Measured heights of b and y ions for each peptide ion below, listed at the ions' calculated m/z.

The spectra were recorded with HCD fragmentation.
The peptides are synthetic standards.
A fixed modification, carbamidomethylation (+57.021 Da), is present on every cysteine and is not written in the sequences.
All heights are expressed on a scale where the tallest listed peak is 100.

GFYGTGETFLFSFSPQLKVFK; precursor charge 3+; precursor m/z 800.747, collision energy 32
147.113  32% = y1 / 197.128  8% = y3^2 / 205.097  64% = b2 / 294.181  52% = y2 / 368.160  16% = b3 / 393.250  32% = y3 /
425.182  12% = b4 / 430.274  24% = y7^2 / 521.345  36% = y4 / 590.840  12% = y10^2 / 634.429  16% = y5 / 664.374  12% = y11^2 /
720.916  16% = y12^2 / 794.450  12% = y13^2 / 844.974  16% = y14^2 / 859.540  100% = y7 / 909.495  4% = y15^2 / 938.006  20% = y16^2 /
946.572  60% = y8 / 988.530  16% = y17^2 / 1017.041  36% = y18^2 / 1093.641  48% = y9 / 1098.572  16% = y19^2 / 1180.672  100% = y10 /
1327.741  88% = y11 / 1440.825  32% = y12 / 1587.893  8% = y13 / 1688.941  8% = y14

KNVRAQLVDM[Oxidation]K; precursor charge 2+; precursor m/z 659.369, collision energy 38
147.113  27% = y1 / 243.145  2% = b2 / 294.148  48% = y2 / 349.209  4% = b6^2 / 405.751  16% = b7^2 / 409.175  12% = y3 /
455.285  8% = b8^2 / 498.315  7% = b4 / 508.244  4% = y4 / 512.799  23% = b9^2 / 569.352  4% = b5 / 595.322  3% = y10^2 /
621.328  2% = y5 / 697.410  13% = b6 / 810.494  25% = b7 / 909.563  28% = b8 / 1024.590  100% = b9 / 1171.625  3% = b10 /
1189.636  3% = y10

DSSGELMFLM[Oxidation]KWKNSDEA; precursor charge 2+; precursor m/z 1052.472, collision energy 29
334.124  18% = y3 / 476.162  84% = b5 / 535.199  26% = y5 / 589.246  96% = b6 / 619.298  23% = y10^2 / 663.294  100% = y6 /
720.287  54% = b7 / 814.894  48% = y13^2 / 842.397  69% = b14^2 / 849.374  86% = y7 / 867.355  50% = b8 / 885.913  33% = b15^2 /
907.926  30% = y15^2 / 943.427  92% = b16^2 / 951.442  43% = y16^2 / 977.469  56% = y8 / 980.439  32% = b9 / 994.958  42% = y17^2 /
1007.948  35% = b17^2 / 1124.504  55% = y9 / 1237.588  33% = y10 / 1384.657  46% = y11

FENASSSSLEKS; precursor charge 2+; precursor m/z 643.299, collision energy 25
234.145  14% = y2 / 277.118  61% = b2 / 363.187  9% = y3 / 391.161  24% = b3 / 462.198  18% = b4 / 476.271  4% = y4 /
505.243  7% = y10^2 / 549.230  5% = b5 / 563.304  7% = y5 / 569.765  5% = y11^2 / 590.778  3% = b11^2 / 650.336  12% = y6 /
723.294  2% = b7 / 737.368  24% = y7 / 810.326  1% = b8 / 824.400  62% = y8 / 895.437  29% = y9 / 923.411  2% = b9 /
1009.480  100% = y10 / 1052.453  9% = b10 / 1138.522  9% = y11

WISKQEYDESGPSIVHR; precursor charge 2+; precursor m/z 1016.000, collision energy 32
175.119  74% = y1 / 300.171  46% = b2 / 312.178  67% = y2 / 387.203  30% = b3 / 411.246  65% = y3 / 515.298  16% = b4 /
524.330  10% = y4 / 611.362  5% = y5 / 643.356  52% = b5 / 708.415  41% = y6 / 758.855  11% = y13^2 / 765.437  64% = y7 /
772.399  28% = b6 / 822.902  43% = y14^2 / 852.469  80% = y8 / 866.418  100% = y15^2 / 922.961  17% = y16^2 / 928.944  4% = b16^2 /
935.462  11% = b7 / 981.511  93% = y9 / 1050.489  16% = b8 / 1096.538  75% = y10 / 1179.532  5% = b9 / 1259.601  85% = y11 /
1266.564  3% = b10 / 1323.585  3% = b11 / 1388.644  82% = y12 / 1516.703  52% = y13 / 1644.798  7% = y14 / 1731.830  19% = y15